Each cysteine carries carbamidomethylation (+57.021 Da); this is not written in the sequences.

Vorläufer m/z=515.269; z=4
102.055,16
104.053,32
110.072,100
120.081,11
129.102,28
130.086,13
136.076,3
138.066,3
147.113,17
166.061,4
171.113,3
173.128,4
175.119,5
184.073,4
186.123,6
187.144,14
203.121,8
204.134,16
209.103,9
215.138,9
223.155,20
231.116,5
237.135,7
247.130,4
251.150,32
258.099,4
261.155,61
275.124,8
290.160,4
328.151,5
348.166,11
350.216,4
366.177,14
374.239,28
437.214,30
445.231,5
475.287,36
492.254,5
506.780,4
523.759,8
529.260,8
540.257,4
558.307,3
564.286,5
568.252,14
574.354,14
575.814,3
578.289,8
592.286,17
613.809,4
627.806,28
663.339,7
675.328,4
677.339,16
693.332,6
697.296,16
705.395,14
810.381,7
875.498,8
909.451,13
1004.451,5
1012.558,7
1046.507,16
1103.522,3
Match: HLDAMELVHHAVMVTLGGK (0.99)
Modifications: none; Elemental formula: C90H148N26O25S2; Theoretical neutral mass: 2057.0550 Da; Explained intensity: 87%; Residues the ladder does not order: H1-L2
Assignments: y1 +K at 147.113, y2 +G at 204.134, y3 +G at 261.155, y4 +L at 374.239, y5 +T at 475.287, y6 +V at 574.354, y7 +M at 705.395, y9 +AV at 875.498, y10 +H at 1012.558, y10++ at 506.780, b2 +HL at 251.150, b3 +D at 366.177, b4 +A at 437.214, b5 +M at 568.252, b6 +E at 697.296, b7 +L at 810.381, b8 +V at 909.451, b9 +H at 1046.507, b9++ at 523.759, b10++ +H at 592.286, b11++ +A at 627.806, b12++ +V at 677.339, y1-H2O at 129.102, y1-NH3 at 130.086, y2-H2O at 186.123, b3-H2O at 348.166, a2 at 223.155, a5 at 540.257, int(AV) at 171.113, int(TL-CO) at 187.144, int(VM-CO) at 203.121, int(HA) at 209.103, int(TL) at 215.138, int(VM) at 231.116, int(VH) at 237.135, int(HH-CO) at 247.130, int(HH) at 275.124, int(LVH) at 350.216, int(VHHA) at 445.231, immonium E at 102.055, immonium M at 104.053, immonium H at 110.072

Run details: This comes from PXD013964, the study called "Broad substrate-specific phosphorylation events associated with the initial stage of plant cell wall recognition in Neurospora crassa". Sample: Neurospora crassa. Sample details: strain: FGSC 2489; genotype: wild type; medium: Vogel's salts, pre-grown on 2% sucrose; treatment: glucomannodextrins; dose: 2 mM; time: 2 minute. Proteins were proteolysed with trypsin. Acquisition instrument: Q Exactive.